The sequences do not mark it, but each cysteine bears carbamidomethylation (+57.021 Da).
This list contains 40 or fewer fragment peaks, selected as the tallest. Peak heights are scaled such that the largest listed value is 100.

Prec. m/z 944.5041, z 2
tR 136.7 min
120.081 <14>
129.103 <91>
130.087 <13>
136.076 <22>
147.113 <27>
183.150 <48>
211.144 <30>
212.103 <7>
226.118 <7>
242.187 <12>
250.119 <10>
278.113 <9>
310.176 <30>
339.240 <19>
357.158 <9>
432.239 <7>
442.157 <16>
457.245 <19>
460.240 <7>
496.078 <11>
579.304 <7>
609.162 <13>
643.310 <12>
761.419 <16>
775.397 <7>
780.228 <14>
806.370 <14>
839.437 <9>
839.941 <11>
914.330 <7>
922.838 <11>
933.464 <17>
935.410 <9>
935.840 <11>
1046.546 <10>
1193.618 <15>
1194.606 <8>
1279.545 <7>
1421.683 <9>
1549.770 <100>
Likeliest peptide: PIKPMQFLGDEETVRK
Probability correct: 0.90
Next best: none
PTMs: none | Molecular formula: C84H138N22O25S | Calculated monoisotopic mass: 1886.9924 Da | Mass error: +0.7 ppm | Share of listed intensity explained: 61% | Cleavages seen: 7 of 15 | Protein match: Phosphoglycerate mutase 1 (PGAM1, P18669) | Organism: Homo sapiens | Measured neutral mass: 1886.994 Da | Stretches of unproven order: P1-I2, P4-Q6, G9-D10, E11-R15
Ions assigned: 147.113 -> y1, 761.419 -> y6, 933.464 -> y8, 1046.546 -> y9, 1193.618 -> y10, 1549.770 -> y13, 839.437 -> y14++, 211.144 -> b2, 339.240 -> b3, 129.103 -> y1-H2O, 130.087 -> y1-NH3, 183.150 -> a2, 242.187 -> IK internal, 357.158 -> PMQ internal, 120.081 -> imm. F, 839.941 -> y14++ isotope

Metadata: The sample material stems from Homo sapiens. Conditions of this sample: strain: HEK293T; material: cells; method: Q Exactive, data-dependent MS/MS. Proteolytic enzyme: trypsin. The method of fragmentation was HCD.